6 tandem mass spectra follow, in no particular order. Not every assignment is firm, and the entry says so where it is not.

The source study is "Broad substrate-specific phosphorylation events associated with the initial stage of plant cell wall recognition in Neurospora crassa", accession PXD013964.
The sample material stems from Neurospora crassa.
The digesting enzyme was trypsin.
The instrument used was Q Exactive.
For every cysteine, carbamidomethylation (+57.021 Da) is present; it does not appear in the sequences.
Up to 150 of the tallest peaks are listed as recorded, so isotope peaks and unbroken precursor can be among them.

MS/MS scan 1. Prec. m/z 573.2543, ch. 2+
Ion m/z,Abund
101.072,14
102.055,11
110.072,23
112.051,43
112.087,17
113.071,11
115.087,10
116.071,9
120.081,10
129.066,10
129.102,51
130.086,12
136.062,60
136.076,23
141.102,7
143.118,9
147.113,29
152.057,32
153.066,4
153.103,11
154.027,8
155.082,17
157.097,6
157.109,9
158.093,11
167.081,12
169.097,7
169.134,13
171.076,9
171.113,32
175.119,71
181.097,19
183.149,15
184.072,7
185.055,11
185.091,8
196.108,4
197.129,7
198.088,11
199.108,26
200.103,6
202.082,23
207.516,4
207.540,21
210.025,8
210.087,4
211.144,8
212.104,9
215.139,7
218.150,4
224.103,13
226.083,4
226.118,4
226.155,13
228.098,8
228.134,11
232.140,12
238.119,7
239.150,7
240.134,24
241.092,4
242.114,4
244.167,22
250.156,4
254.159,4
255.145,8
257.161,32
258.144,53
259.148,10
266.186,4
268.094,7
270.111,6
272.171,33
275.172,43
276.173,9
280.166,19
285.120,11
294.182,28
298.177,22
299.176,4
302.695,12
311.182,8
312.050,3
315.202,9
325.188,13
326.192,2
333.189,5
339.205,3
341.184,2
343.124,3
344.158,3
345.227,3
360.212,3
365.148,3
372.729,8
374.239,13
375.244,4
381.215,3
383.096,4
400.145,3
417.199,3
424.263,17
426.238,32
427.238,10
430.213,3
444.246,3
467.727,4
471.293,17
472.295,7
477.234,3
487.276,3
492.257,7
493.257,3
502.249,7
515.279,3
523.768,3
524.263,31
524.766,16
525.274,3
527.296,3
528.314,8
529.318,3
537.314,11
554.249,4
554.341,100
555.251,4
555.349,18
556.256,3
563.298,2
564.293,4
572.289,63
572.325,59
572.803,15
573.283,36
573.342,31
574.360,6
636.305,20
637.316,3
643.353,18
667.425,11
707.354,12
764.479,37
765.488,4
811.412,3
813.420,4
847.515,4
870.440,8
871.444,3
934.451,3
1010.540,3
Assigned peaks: 175.119 (y1); 345.227 (y3); 492.257 (y4); 636.305 (y6); 707.354 (y7); 171.113 (b2); 157.109 (y1-H2O); 158.093 (y1-NH3); 643.353 (y7-CH4SO); 934.451 (y10-H3PO4); 467.727 (y10-H3PO4^2); 153.103 (b2-H2O); 240.134 (b3-H3PO4); 341.184 (b4-H3PO4); 143.118 (a2); 524.263 (precursor-H3PO4^2); 112.087 (immonium R-NH3); 493.257 (y4 13C); 524.766 (precursor-H3PO4^2 13C)
Interpretation: LGS(ph)TAGSM(ox)GLR 50%; LGST(ph)AGSM(ox)GLR 40%
These differ only in where the modification sits.

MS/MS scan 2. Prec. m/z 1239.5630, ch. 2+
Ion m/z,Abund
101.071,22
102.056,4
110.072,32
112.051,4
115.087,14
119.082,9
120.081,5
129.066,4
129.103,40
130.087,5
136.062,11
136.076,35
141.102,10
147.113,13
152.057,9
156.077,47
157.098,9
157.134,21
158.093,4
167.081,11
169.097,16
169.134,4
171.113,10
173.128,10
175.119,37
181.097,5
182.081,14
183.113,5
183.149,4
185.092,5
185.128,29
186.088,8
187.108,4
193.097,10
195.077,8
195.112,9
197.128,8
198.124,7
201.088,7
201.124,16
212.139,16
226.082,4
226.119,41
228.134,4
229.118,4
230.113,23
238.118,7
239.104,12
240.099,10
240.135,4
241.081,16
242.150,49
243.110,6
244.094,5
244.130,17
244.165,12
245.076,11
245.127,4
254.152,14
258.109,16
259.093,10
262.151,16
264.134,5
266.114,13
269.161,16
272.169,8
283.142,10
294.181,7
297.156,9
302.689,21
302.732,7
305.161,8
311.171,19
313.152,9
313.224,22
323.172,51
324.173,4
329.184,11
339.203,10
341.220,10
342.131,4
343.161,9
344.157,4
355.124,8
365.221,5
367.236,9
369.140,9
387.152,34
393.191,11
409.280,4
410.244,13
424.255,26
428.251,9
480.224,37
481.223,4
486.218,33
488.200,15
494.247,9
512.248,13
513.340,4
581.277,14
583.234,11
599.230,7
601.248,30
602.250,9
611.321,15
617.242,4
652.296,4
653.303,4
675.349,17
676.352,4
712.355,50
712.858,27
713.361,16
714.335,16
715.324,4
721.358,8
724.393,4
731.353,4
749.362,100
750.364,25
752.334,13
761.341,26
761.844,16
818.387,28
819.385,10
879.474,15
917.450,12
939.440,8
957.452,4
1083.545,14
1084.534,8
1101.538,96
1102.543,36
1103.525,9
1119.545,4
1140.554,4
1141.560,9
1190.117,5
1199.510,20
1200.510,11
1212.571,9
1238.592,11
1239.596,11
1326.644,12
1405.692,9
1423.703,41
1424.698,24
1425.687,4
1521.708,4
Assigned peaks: 175.119 (y1); 262.151 (y2); 393.191 (y3); 480.224 (y4); 581.277 (y5); 749.362 (y7); 1199.510 (y11); 761.341 (y14^2); 185.128 (b2); 242.150 (b3); 341.220 (b4); 428.251 (b5); 957.452 (b10); 158.093 (y1-NH3); 245.127 (y2-NH3); 731.353 (y7-H2O); 818.387 (y8-H3PO4); 917.450 (y9-H3PO4); 1101.538 (y11-H3PO4); 1326.644 (y13-H3PO4); 1423.703 (y14-H3PO4); 712.355 (y14-H3PO4^2); 752.334 (y14-H2O^2); 410.244 (b5-H2O); 939.440 (b10-H2O); 157.134 (a2); 313.224 (a4); 226.119 (internal GVS-H2O); 244.130 (internal GVS); 313.152 (internal QPS); 323.172 (internal PPQ); 342.131 (internal DEP); 101.071 (immonium Q); 102.056 (immonium E); 324.173 (internal PPQ 13C); 481.223 (y4 13C); 712.858 (y14-H3PO4^2 13C); 713.361 (y14-H3PO4^2 13C2); 750.364 (y7 13C); 761.844 (y14^2 13C); 819.385 (y8-H3PO4 13C); 1102.543 (y11-H3PO4 13C); 1200.510 (y11 13C); 1424.698 (y14-H3PO4 13C)
Interpretation: ALGVSLGDDEPPQPSVS(ph)PATSMSR 99%
PTMs: phosphorylation on S17
Formula: C100H165N28O41PS
Error: -1.2 ppm
Share of listed intensity explained: 47%

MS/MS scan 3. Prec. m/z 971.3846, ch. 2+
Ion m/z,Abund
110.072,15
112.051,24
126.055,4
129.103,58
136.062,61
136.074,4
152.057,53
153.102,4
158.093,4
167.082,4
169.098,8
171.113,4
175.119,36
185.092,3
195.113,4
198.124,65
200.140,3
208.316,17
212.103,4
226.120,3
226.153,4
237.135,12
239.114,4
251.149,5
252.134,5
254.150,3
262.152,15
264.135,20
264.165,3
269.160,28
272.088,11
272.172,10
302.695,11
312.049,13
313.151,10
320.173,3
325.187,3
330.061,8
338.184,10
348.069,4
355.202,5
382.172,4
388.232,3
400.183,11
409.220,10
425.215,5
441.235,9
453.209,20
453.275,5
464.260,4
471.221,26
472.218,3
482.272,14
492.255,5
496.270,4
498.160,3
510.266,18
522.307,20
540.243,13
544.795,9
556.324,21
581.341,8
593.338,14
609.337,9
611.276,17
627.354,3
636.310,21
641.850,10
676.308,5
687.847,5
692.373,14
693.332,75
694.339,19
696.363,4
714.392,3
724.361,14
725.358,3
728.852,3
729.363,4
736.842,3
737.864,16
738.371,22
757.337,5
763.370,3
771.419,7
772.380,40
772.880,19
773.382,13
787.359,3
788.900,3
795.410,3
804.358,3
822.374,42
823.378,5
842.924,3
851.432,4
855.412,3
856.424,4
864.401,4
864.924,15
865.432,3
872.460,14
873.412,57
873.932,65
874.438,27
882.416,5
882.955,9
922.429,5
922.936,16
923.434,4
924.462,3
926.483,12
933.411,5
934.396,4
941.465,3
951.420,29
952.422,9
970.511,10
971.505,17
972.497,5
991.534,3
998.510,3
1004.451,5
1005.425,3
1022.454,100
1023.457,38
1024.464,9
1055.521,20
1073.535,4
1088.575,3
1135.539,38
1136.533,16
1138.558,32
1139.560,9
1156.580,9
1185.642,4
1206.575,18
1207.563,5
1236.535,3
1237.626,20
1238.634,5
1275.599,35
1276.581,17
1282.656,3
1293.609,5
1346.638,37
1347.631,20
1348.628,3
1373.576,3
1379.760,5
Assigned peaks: 175.119 (y1); 262.152 (y2); 425.215 (y3); 636.310 (y5); 693.332 (y6); 822.374 (y7); 951.420 (y8); 1022.454 (y9); 1135.539 (y10); 1206.575 (y11); 1373.576 (y12); 498.160 (b4); 158.093 (y1-NH3); 676.308 (y6-NH3); 804.358 (y7-H2O); 933.411 (y8-H2O); 934.396 (y8-NH3); 1004.451 (y9-H2O); 1005.425 (y9-NH3); 1275.599 (y12-H3PO4); 1346.638 (y13-H3PO4); 737.864 (y14-H3PO4^2); 272.088 (b3-H3PO4); 400.183 (b4-H3PO4); 471.221 (b5-H3PO4); 136.074 (immonium Y); 694.339 (y6 13C); 738.371 (y14-H3PO4^2 13C); 823.378 (y7 13C); 952.422 (y8 13C); 1023.457 (y9 13C); 1024.464 (y9 13C2); 1136.533 (y10 13C); 1347.631 (y13-H3PO4 13C); 1348.628 (y13-H3PO4 13C2)
Interpretation: S(ph)DSKAS(ph)AIAEEGPNYSR 85%; SDS(ph)KAS(ph)AIAEEGPNYSR 15%
These differ only in where the modification sits.
PTMs: phosphorylation on S1 and phosphorylation on S6
Formula: C73H118N22O36P2
Error: -0.4 ppm
Share of listed intensity explained: 35%

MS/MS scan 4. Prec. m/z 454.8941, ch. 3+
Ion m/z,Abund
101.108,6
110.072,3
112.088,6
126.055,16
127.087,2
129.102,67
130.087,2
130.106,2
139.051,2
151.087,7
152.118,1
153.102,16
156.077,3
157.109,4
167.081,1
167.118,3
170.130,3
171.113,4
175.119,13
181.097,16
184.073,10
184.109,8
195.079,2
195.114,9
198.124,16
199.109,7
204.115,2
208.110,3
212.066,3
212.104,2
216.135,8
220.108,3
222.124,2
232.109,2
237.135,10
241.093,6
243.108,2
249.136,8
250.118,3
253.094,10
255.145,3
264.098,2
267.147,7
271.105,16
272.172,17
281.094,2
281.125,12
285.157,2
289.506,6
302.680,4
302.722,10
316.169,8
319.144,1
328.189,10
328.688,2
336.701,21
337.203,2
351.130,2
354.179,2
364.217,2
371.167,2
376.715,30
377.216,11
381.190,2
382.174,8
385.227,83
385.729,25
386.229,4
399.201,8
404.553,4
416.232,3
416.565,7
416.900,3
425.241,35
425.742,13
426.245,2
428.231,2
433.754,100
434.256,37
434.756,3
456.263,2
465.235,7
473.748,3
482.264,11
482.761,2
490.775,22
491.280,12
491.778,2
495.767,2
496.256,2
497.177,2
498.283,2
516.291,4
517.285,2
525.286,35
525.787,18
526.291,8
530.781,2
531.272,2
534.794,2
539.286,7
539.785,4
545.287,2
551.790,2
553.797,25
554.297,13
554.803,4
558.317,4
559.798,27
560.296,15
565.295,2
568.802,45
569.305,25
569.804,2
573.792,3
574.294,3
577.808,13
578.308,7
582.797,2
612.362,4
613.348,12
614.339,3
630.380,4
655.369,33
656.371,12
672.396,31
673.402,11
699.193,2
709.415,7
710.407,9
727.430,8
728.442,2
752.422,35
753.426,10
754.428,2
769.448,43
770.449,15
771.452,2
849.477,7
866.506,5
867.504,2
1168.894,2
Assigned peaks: 175.119 (y1); 272.172 (y2); 672.396 (y5); 336.701 (y5^2); 769.448 (y6); 385.227 (y6^2); 866.506 (y7); 433.754 (y7^2); 490.775 (y8^2); 216.135 (b2); 497.177 (b4); 157.109 (y1-H2O); 255.145 (y2-NH3); 558.317 (y4-NH3); 655.369 (y5-NH3); 328.189 (y5-NH3^2); 752.422 (y6-NH3); 376.715 (y6-NH3^2); 849.477 (y7-NH3); 425.241 (y7-NH3^2); 482.264 (y8-NH3^2); 525.286 (y9-H3PO4^2); 568.802 (y10-H3PO4^2); 198.124 (b2-H2O); 199.109 (b2-NH3); 285.157 (b3-H3PO4); 399.201 (b4-H3PO4); 496.256 (b5-H3PO4); 101.108 (a1); 167.118 (internal PP-CO); 184.109 (internal NP-CO); 195.114 (internal PP); 212.104 (internal NP); 498.283 (internal PPFR); 112.088 (immonium R-NH3); 328.688 (y5-NH3^2 13C); 337.203 (y5^2 13C); 377.216 (y6-NH3^2 13C); 385.729 (y6^2 13C); 386.229 (y6^2 13C2); 425.742 (y7-NH3^2 13C); 426.245 (y7-NH3^2 13C2); 434.256 (y7^2 13C); 434.756 (y7^2 13C2); 482.761 (y8-NH3^2 13C); 491.280 (y8^2 13C); 491.778 (y8^2 13C2); 525.787 (y9-H3PO4^2 13C); 526.291 (y9-H3PO4^2 13C2); 569.305 (y10-H3PO4^2 13C); 569.804 (y10-H3PO4^2 13C2); 656.371 (y5-NH3 13C); 673.402 (y5 13C); 753.426 (y6-NH3 13C); 754.428 (y6-NH3 13C2); 770.449 (y6 13C); 771.452 (y6 13C2); 867.504 (y7 13C)
Interpretation: KSS(ph)NPPPFRPR 99%
PTMs: phosphorylation on S3
Formula: C57H92N19O18P
Error: -0.0 ppm
Share of listed intensity explained: 63%
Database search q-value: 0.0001

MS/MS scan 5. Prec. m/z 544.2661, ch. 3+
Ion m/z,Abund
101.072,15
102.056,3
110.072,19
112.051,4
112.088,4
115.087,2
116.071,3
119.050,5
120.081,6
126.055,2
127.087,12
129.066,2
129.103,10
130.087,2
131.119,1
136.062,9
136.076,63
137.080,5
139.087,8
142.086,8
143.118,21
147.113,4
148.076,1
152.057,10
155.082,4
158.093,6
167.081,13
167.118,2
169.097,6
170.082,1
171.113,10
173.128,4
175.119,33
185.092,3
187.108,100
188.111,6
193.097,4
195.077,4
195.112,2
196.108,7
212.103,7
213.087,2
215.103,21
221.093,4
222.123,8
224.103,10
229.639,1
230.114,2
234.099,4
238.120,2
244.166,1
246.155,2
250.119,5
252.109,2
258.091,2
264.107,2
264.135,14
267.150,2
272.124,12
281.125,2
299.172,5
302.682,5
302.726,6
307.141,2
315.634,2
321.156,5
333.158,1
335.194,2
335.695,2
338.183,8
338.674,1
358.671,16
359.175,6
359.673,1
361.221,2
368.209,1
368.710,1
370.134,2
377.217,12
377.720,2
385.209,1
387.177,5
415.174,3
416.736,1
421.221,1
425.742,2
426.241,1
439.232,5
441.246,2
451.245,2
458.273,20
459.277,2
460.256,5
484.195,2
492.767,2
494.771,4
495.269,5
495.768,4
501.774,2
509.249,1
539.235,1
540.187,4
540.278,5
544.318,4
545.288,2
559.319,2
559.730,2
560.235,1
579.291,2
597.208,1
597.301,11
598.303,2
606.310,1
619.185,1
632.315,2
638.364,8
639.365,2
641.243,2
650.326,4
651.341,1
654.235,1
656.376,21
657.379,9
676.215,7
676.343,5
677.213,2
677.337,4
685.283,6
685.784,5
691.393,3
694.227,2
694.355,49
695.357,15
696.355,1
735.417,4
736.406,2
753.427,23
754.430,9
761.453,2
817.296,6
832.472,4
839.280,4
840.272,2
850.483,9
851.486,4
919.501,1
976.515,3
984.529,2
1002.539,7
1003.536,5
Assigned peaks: 175.119 (y1); 361.221 (y3); 458.273 (y4); 229.639 (y4^2); 559.319 (y5); 656.376 (y6); 753.427 (y7); 377.217 (y7^2); 850.483 (y8); 425.742 (y8^2); 509.249 (y9^2); 215.103 (b2); 272.124 (b3); 385.209 (b4); 158.093 (y1-NH3); 441.246 (y4-NH3); 638.364 (y6-H2O); 735.417 (y7-H2O); 736.406 (y7-NH3); 368.209 (y7-H2O^2); 832.472 (y8-H2O); 416.736 (y8-H2O^2); 919.501 (y9-H3PO4); 460.256 (y9-H3PO4^2); 187.108 (a2); 299.172 (internal GIQ); 101.072 (immonium Q); 112.088 (immonium R-NH3); 188.111 (a2 13C); 377.720 (y7^2 13C); 426.241 (y8^2 13C); 459.277 (y4 13C); 639.365 (y6-H2O 13C); 657.379 (y6 13C); 754.430 (y7 13C); 851.486 (y8 13C)
Interpretation: DVGIQTS(ph)PPPTPSVR 95%
PTMs: phosphorylation on S7
Formula: C67H112N19O26P
Error: +0.1 ppm
Share of listed intensity explained: 37%
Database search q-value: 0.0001

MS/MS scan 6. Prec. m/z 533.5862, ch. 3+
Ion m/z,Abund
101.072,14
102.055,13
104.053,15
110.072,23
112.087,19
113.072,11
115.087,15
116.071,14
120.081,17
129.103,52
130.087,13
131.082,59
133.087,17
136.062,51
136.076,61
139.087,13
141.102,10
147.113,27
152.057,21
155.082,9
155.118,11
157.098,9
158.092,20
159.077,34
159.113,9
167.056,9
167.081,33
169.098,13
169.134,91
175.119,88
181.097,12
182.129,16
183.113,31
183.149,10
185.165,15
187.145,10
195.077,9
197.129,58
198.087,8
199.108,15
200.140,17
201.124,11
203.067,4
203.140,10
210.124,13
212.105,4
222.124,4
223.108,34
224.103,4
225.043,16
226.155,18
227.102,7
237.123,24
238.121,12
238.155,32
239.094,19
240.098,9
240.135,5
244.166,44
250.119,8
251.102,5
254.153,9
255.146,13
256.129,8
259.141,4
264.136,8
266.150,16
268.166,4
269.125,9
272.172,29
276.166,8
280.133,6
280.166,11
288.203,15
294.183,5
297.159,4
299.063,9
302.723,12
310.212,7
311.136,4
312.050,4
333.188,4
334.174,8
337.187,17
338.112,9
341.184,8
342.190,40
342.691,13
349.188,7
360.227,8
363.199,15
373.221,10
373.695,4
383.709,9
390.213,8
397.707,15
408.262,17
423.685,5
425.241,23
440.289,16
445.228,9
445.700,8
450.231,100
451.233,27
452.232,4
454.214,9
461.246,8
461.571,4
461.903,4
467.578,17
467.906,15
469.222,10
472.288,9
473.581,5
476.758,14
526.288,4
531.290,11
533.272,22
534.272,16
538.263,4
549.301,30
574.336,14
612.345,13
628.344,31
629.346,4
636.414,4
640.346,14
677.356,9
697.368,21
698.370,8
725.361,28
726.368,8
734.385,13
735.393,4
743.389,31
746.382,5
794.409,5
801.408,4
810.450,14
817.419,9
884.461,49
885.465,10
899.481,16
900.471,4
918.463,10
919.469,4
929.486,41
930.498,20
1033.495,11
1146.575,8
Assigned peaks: 175.119 (y1); 276.166 (y2); 363.199 (y3); 450.231 (y4); 549.301 (y5); 677.356 (y6); 159.077 (b2); 256.129 (b3); 158.092 (y1-NH3); 259.141 (y2-NH3); 531.290 (y5-H2O); 266.150 (y5-H2O^2); 746.382 (y7-H3PO4); 373.695 (y7-H3PO4^2); 817.419 (y8-H3PO4); 918.463 (y9-H3PO4); 1033.495 (y10-H3PO4); 1146.575 (y11-H3PO4); 238.121 (b3-H2O); 337.187 (b4-H2O); 131.082 (a2); 268.166 (internal APV); 310.212 (internal PVL); 425.241 (internal PVLD); 526.288 (internal PVLDT); 101.072 (immonium Q); 112.087 (immonium R-NH3); 451.233 (y4 13C); 452.232 (y4 13C2); 919.469 (y9-H3PO4 13C)
Interpretation: SAPVLDTAS(ph)QVSSTR 90%; SAPVLDT(ph)ASQVSSTR 5%
These differ only in where the modification sits.
PTMs: phosphorylation on S9
Formula: C62H108N19O28P
Error: +1.2 ppm
Share of listed intensity explained: 24%